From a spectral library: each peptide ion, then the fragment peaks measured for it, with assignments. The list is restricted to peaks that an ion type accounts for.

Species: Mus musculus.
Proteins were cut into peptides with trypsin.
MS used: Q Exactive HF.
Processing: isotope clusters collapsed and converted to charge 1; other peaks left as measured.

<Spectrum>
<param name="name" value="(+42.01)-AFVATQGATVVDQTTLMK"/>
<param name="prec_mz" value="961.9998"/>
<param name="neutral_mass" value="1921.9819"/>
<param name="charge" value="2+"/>
<peakList>
<ion mz="147.113" ab="6" ion="y1"/>
<ion mz="261.123" ab="66" ion="b2"/>
<ion mz="332.196" ab="10" ion="a3"/>
<ion mz="360.192" ab="100" ion="b3"/>
<ion mz="391.239" ab="5" ion="y3"/>
<ion mz="431.229" ab="55" ion="b4"/>
<ion mz="492.285" ab="5" ion="y4"/>
<ion mz="532.278" ab="14" ion="b5"/>
<ion mz="717.356" ab="19" ion="b7"/>
<ion mz="721.390" ab="8" ion="y6"/>
<ion mz="836.416" ab="11" ion="y7"/>
<ion mz="935.487" ab="21" ion="y8"/>
<ion mz="1034.557" ab="7" ion="y9"/>
<ion mz="1135.605" ab="17" ion="y10"/>
<ion mz="1263.660" ab="34" ion="y12"/>
</peakList>
</Spectrum>
P(correct): 0.99